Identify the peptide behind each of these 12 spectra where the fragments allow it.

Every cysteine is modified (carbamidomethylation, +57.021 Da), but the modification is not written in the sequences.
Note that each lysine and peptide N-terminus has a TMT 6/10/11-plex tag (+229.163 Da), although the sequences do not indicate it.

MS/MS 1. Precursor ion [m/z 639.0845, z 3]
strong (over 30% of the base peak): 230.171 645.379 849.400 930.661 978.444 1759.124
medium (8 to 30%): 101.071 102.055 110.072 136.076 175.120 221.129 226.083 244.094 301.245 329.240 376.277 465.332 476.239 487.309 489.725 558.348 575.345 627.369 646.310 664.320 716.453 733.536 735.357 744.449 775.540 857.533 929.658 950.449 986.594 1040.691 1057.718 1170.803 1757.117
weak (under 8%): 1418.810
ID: no confident match

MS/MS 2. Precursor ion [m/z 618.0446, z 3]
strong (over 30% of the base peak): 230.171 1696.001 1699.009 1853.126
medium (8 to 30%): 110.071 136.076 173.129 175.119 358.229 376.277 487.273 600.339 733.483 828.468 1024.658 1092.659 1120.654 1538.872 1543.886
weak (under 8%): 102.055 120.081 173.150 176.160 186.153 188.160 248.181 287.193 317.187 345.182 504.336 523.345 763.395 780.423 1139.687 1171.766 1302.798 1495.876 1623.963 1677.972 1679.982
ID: QELIDYKQK
Confidence: 90%
Assignments: 102.055 [imm(E)], 136.076 [imm(Y)], 230.171 [intact tag], 358.229 [b1], 376.277 [y1], 487.273 [b2], 504.336 [y2], 828.468 [b5], 1024.658 [y4], 1139.687 [y5]

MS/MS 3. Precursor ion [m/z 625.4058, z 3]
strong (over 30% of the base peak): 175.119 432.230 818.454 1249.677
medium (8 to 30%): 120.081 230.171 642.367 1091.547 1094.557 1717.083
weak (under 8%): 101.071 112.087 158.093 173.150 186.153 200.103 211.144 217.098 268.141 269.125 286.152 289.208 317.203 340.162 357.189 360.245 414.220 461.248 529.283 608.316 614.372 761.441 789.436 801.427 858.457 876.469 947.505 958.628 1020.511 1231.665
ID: LKTDIKVVDR
Confidence: 60%
Assignments: 112.087 [imm(R-NH3)], 158.093 [y1-NH3], 175.119 [y1], 230.171 [intact tag], 958.628 [y6]

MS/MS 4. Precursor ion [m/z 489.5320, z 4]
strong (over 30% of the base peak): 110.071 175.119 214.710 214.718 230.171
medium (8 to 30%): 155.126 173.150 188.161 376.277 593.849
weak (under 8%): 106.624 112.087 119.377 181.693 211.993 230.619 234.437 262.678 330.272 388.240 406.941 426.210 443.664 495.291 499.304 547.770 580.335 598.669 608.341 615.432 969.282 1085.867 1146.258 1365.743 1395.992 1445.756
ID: not identified

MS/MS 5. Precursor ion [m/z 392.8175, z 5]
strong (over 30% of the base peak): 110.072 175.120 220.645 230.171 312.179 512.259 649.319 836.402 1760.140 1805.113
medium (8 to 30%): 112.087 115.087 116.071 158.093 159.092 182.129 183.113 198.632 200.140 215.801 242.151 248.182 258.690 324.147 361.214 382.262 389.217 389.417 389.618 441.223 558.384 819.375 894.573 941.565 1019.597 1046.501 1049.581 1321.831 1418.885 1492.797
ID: THTGERPYKCPR
Confidence: 60%
Assignments: 110.072 [imm(H)], 112.087 [imm(R-NH3)], 158.093 [y1-NH3], 175.120 [y1], 230.171 [intact tag], 389.217 [prec-H2O^5], 389.417 [prec-NH3^5], 389.618 [prec-NH3^5 iso1], 1049.581 [y6], 1492.797 [y10]

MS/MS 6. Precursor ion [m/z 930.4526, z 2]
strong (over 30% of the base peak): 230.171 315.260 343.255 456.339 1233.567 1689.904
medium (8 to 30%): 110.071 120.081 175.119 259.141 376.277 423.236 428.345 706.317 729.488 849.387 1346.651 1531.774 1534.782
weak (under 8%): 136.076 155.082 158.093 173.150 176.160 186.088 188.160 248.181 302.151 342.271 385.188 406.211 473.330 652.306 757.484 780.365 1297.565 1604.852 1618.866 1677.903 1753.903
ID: no reliable match

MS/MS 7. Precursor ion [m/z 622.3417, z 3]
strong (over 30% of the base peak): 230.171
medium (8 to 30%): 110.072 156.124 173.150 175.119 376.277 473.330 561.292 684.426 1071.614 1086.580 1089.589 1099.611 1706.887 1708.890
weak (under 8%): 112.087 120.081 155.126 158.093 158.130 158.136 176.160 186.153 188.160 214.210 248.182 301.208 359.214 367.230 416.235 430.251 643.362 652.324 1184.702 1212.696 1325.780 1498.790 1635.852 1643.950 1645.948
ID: none found

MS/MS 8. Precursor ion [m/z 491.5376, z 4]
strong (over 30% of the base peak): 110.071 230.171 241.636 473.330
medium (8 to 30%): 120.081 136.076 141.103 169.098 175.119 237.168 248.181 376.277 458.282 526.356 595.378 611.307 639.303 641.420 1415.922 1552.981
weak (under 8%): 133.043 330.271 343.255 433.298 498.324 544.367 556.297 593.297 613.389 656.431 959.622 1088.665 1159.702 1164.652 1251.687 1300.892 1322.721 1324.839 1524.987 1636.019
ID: VEKYGPGPM(ox)GPK
Confidence: 40%
Assignments: 136.076 [imm(Y)], 230.171 [intact tag], 237.168 [y2++], 376.277 [y1], 458.282 [b2], 473.330 [y2], 613.389 [y4-CH4SO]

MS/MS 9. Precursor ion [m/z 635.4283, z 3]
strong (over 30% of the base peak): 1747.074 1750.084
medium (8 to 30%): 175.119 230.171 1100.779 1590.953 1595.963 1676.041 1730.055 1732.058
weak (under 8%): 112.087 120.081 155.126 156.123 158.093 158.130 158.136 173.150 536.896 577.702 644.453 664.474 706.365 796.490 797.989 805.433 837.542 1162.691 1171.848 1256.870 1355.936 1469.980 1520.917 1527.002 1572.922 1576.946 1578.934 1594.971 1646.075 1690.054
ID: unidentified

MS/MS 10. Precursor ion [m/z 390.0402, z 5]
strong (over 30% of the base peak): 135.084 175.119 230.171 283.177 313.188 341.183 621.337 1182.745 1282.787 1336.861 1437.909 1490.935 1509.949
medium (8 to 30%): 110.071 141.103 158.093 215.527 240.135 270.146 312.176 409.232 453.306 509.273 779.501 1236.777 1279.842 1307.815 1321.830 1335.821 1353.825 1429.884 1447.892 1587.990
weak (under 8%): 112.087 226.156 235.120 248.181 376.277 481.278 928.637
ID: no reliable match

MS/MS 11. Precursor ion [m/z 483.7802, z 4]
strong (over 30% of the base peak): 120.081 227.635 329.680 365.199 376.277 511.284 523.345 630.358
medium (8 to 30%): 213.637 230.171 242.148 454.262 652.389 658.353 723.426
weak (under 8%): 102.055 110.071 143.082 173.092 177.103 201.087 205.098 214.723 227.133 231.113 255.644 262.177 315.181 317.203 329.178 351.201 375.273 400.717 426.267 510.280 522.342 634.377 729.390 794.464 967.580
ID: GCPIGTGGVLSSQIK
Confidence: 40%
Assignments: 230.171 [intact tag], 376.277 [y1]

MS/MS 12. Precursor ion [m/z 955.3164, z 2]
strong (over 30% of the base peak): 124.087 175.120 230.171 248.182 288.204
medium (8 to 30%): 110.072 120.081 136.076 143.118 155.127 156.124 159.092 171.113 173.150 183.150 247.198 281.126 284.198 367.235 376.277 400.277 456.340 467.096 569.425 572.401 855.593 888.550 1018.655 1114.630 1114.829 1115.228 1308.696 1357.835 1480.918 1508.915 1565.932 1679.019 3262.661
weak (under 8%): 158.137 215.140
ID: no confident match

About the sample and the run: The sample material stems from Homo sapiens. Peptides were produced with trypsin as the protease. The instrument used was Q Exactive HF-X. Fragment peaks have been charge-reduced to 1+ wherever their charge could be determined.